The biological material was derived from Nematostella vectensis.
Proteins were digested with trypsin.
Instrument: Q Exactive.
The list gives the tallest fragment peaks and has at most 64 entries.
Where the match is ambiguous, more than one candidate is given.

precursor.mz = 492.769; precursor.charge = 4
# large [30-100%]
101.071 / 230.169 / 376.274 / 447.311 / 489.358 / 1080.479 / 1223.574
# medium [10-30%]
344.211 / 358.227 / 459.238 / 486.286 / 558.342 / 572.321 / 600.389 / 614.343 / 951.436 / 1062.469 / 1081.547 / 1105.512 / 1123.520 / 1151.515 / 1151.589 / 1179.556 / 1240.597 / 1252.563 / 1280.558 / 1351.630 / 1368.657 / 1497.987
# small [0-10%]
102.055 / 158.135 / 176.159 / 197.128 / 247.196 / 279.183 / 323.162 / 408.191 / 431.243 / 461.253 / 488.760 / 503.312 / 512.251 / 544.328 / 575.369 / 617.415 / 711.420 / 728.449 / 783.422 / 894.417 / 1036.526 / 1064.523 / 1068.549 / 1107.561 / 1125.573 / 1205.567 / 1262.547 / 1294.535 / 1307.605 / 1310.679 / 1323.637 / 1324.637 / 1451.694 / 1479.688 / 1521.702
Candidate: (tmt)-QQQIETLDQQLK(tmt) plus a potassium ion in place of a proton (+37.956 Da), site not determined
Confidence: high
Could also be: -
From protein: Sorting nexin-2 (NEMVEDRAFT_v1g134716, A7SW17)
Fragment ions: 376.274 is y(1), 489.358 is y(2), 617.415 is y(3), 358.227 is b(1), 486.286 is b(2), 614.343 is b(3), 894.417 is b(5), 1223.574 is b(8), 1351.630 is b(9), 1479.688 is b(10), 600.389 is y(3)-NH3, 728.449 is y(4)-NH3, 1205.567 is b(8)-H2O, 1323.637 is a(9), 1451.694 is a(10), 101.071 is immonium Q, 230.169 is intact tag, 1324.637 is a(9) iso1